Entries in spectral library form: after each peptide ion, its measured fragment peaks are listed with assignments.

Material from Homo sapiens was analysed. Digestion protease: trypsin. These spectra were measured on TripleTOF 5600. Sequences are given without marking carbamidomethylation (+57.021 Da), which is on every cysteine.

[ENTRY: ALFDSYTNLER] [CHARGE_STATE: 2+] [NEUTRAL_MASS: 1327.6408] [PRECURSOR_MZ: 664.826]
       m/z         RA Annotation
================================
    86.096        284   imm(L/I)
   120.081        764     imm(F)
   129.098        190
   136.076        190     imm(Y)
   157.134        284         a2
   175.119        336         y1
   185.128        379         b2
   235.100        237
   263.096        237
   274.105        262
   287.118        155
   332.119        379
   341.223        190
   350.138        190 internal FDS
   386.195        155
   398.240        237
   406.179        191
   531.293        190         y4
   542.298        155
   563.321        358
   632.328        578         y5
   632.357        431
   641.380        190
   774.425        190
   795.417        428
   804.440        263
   824.346        143
   845.379        142
   864.438        190     y7-H2O
   882.405        384
   882.434        579         y7
   882.469        479
   895.399        155     b8-NH3
   900.551        284
   902.540        741
   919.436        284
   933.420        190
   934.375        250
   979.425        155
   997.431       1000
   997.474        711         y8
   998.450        284
  1006.508        237
  1103.505        237
  1119.606        190
  1120.560        250
  1144.482        392
  1144.544        927         y9
  1144.581        332
  1218.483        237
  1289.590        310
  1299.589         95
$$$$
Confidence in the match: confident

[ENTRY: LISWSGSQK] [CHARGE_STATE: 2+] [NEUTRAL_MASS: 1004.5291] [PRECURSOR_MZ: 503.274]
       m/z         RA Annotation
================================
    86.094        158   imm(L/I)
   129.098         33
   147.109         26
   199.178        409         a2
   199.186         49
   216.102         22
   227.174        135         b2
   229.113         26
   246.120         48
   257.158         42     y2-H2O
   258.144         54     y2-NH3
   260.138         26
   260.194         22
   274.116         64
   275.164         30
   275.181         26
   327.164         22
   342.129         44
   343.103         60
   351.177         22
   362.201         47         y3
   373.205         19
   401.228         19
   418.172         20 internal SWSG
   419.220         71         y4
   419.235         56
   430.287         26
   434.246         58
   441.200         32
   442.173         33
   494.252         48
   494.274         22 precursor-H2O++
   494.282         37
   494.767         30 precursor-NH3++
   506.240         53
   506.265        203         y5
   506.279         46
   547.337         26
   547.356         29
   554.273         26
   555.253         29
   569.312         20     b5-H2O
   615.266         22
   646.420         38
   660.389         30
   692.331         97         y6
   692.350         56
   692.360         26
   692.367         26
   761.359         26     y7-H2O
   762.370         38
   779.350        166
   779.360        341
   779.369        389         y7
   779.388       1000
   780.406         30
   789.364         19
   806.422         33
   892.460        120         y8
   892.487         34
   892.501         22
$$$$
Confidence in the match: confident

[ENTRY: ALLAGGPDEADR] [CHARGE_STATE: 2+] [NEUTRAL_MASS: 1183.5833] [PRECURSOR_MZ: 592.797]
       m/z         RA Annotation
================================
    86.097        138   imm(L/I)
   129.104         18
   157.136        174         a2
   175.120        102         y1
   185.130        338         b2
   199.182         23
   211.144         22
   213.085         21
   242.153         21 internal LAG
   252.100         21
   253.190         52
   256.164         23
   270.108         36 internal GPD
   272.182         23
   277.157         33
   285.198         26
   298.217        231         b3
   313.183         33
   327.139         21
   341.260         21
   342.122         30
   351.657         50       y6++
   361.187         63         y3
   369.247         51         b4
   370.210         21
   380.157         22
   381.145         21
   381.263         20
   398.276         26
   438.162         23
   449.208         21
   472.224         26     y4-H2O
   473.283         36
   490.222        128         y4
   490.242         78
   500.731         44      y10++
   500.749         71
   509.199         23
   528.210         21
   544.323         51
   605.258         48         y5
   645.385         23
   646.364         42
   702.304        199         y6
   703.340         21
   758.447         23
   759.305         96
   759.336        251         y7
   759.460         42
   799.331         52     y8-NH3
   816.329        447
   816.358       1000         y8
   816.410         33
   817.375         36
   870.369         21     y9-NH3
   887.354        248
   887.374        322
   887.395        645         y9
   887.416        214
  1000.413         30
  1000.440        102
  1000.470        317        y10
  1000.512         36
$$$$
Confidence in the match: confident